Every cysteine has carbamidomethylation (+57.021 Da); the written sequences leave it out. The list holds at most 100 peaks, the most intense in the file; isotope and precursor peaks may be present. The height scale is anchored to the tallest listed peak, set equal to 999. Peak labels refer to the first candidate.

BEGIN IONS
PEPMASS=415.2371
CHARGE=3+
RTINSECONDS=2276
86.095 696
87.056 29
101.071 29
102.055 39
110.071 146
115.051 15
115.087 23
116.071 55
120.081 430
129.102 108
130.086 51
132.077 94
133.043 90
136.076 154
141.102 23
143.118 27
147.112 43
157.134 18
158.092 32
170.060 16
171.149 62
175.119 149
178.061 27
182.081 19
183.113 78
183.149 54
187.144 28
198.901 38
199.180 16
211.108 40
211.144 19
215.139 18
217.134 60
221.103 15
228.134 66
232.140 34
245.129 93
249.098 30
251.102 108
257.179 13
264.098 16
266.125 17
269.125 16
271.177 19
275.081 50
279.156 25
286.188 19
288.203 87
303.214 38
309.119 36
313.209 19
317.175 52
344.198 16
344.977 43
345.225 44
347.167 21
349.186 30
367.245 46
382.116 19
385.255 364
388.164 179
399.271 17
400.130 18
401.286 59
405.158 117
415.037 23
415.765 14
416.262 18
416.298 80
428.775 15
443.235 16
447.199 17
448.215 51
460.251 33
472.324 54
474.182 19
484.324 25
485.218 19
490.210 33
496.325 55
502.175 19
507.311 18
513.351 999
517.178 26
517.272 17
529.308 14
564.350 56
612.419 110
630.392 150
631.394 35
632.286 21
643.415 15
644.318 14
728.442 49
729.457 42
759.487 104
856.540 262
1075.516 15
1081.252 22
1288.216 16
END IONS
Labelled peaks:
y(1) +K: 147.112
y(2) +R: 303.214
y(4) +PI: 513.351
y(4) 2+: 257.179
y(5) +V: 612.419
y(6) +F: 759.487
y(7) +P: 856.540
y(7) 2+: 428.775
b(2) +LN: 228.134
b(3) +C: 388.164
b(4) +P: 485.218
b(5) +F: 632.286
y(1)-H2O: 129.102
y(1)-NH3: 130.086
y(2)-NH3: 286.188
y(3)-NH3: 399.271
y(4)-NH3: 496.325
b(2)-NH3: 211.108
int(PI-CO): 183.149
int(PI): 211.144
int(PF-CO): 217.134
int(PF): 245.129
int(NC): 275.081
int(PFV): 344.198
int(PIR): 367.245
int(CPF): 405.158
imm. L/I: 86.095
imm. N: 87.056
imm. F: 120.081
imm. C(cam): 133.043
Proposed peptide: LNCPFVPIRK
P(correct): 99%
Runners-up: -
Molecular formula: C57H94N16O13S
Calculated monoisotopic mass: 1242.6907 Da
Matched intensity: 56%
Species: Schistosoma mansoni
Precursor neutral mass: 1242.689 Da

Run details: The material is from Schistosoma mansoni. Conditions of this sample: material: esophageal fragment; time: adult, 45 days after mouse infection. Digestion was done with trypsin.